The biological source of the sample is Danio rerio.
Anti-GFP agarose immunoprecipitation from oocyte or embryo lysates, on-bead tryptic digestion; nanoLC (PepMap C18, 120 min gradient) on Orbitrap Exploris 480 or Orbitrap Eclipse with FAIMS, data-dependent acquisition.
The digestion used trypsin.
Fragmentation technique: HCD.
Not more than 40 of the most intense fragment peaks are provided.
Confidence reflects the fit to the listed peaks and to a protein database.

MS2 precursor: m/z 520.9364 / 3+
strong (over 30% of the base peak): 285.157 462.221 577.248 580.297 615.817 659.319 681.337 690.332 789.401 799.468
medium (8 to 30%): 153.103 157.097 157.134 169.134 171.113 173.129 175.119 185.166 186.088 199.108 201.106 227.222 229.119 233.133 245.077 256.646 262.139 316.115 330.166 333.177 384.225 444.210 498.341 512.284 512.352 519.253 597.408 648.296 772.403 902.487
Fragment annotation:
b2 157.097
int. GQ 186.088
int. LD 229.119
int. DE 245.077
y2 262.139
b3 285.157
int. DEA 316.115
y3 333.177
b4 384.225
y4-H2O 444.210
y4 462.221
b5 512.284
y5 577.248
b6 659.319
y6 690.332
b7 772.403
y7 789.401
y8 902.487
Rank 1: VGQVQM[Oxidation]IVLDEADK, 0.99
Chemical formula: C66H113N17O24S; Error: +0.6 ppm; From protein: Probable ATP-dependent RNA helicase DDX6 (ddx6, A0AC58HUN9); Position in protein: 238-251; Protein's organism: Danio rerio